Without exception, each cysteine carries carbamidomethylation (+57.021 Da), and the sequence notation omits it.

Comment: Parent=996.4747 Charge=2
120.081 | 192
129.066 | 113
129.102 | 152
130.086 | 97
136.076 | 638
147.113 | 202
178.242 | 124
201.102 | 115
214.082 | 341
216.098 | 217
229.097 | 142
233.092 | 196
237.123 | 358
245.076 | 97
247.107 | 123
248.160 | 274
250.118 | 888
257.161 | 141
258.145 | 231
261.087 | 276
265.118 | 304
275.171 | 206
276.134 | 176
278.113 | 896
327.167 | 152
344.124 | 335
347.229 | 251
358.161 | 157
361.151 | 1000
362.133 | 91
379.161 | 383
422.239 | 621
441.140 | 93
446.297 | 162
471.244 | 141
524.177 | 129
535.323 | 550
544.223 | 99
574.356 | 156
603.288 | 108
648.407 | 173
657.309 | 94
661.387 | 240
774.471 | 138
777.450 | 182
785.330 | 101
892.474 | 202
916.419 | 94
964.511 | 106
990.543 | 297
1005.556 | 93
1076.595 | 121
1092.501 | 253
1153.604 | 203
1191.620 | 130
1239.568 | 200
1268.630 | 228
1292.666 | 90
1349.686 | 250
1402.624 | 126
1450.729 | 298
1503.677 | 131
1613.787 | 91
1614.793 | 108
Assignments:
imm(F) 120.081
y1-H2O 129.102
y1-NH3 130.086
imm(Y) 136.076
y1 147.113
internal YT-CO 237.123
internal DE 245.076
internal YT-H2O 247.107
a2 250.118
y2-H2O 257.161
y2-NH3 258.145
b2-NH3 261.087
internal YT 265.118
y2 275.171
internal FQ 276.134
b2 278.113
internal IDE 358.161
b3-H2O 361.151
b3-NH3 362.133
b3 379.161
y3 422.239
internal IDEI 471.244
y4 535.323
y5 648.407
y6 777.450
y7 892.474
y8 1005.556
y9 1076.595
y10 1191.620
y11 1292.666
y12 1349.686
y13 1450.729
y14 1613.787
y14 isotope 1614.793
Best match: NYTYTGTDAIDEILFQK 45% or NYTYTGTDAIDEIIFQK 45%
I/L variants: identical fragment masses.

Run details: Taxonomy: Prevotella intermedia ATCC 25611 = DSM 20706. Conditions of this sample: strain: ATCC 25611; medium: brain-heart infusion and tryptic soy broth with hemin, vitamin K and cysteine; time: 24 h growth. Proteolysis: trypsin. Data acquired on Orbitrap Fusion Lumos.